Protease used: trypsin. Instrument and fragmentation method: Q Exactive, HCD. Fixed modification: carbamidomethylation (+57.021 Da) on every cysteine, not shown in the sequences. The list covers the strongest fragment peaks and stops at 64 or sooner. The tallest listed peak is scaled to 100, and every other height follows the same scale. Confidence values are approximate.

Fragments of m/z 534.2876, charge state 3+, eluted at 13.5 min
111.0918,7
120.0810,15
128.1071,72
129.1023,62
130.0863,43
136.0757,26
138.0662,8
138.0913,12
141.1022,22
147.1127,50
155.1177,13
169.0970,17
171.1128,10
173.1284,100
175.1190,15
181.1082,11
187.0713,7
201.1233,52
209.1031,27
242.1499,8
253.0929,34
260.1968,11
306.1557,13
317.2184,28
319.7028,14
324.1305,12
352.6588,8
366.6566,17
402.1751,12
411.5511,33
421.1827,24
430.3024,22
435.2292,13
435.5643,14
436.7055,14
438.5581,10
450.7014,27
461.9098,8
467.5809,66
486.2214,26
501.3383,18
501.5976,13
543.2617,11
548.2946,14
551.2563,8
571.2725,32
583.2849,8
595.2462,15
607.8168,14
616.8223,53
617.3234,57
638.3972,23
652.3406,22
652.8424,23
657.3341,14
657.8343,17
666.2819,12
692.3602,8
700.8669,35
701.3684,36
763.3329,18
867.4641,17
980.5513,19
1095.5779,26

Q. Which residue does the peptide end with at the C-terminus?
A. K (lysine).

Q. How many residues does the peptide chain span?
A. 15 residues long.

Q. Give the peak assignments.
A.
129.1023: y1-H2O
130.0863: y1-NH3
147.1127: y1
173.1284: a2
201.1233: b2
242.1499: int(ALG)
260.1968: y2
306.1557: int(PAH)
317.2184: y3
319.7028: y6²⁺
324.1305: int(AHD)
421.1827: int(PAHD)
430.3024: y4
435.2292: y12³⁺
435.5643: y12³⁺ iso1
467.5809: y13³⁺
501.3383: y5
548.2946: y10²⁺
607.8168: y11-H2O²⁺
616.8223: y11²⁺
617.3234: y11²⁺ iso1
638.3972: y6
652.3406: y12²⁺
652.8424: y12²⁺ iso1
692.3602: y13-NH3²⁺
700.8669: y13²⁺
701.3684: y13²⁺ iso1
867.4641: y8
980.5513: y9
1095.5779: y10

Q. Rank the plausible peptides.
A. VTPAHDINDHALGLK, near certain, 99%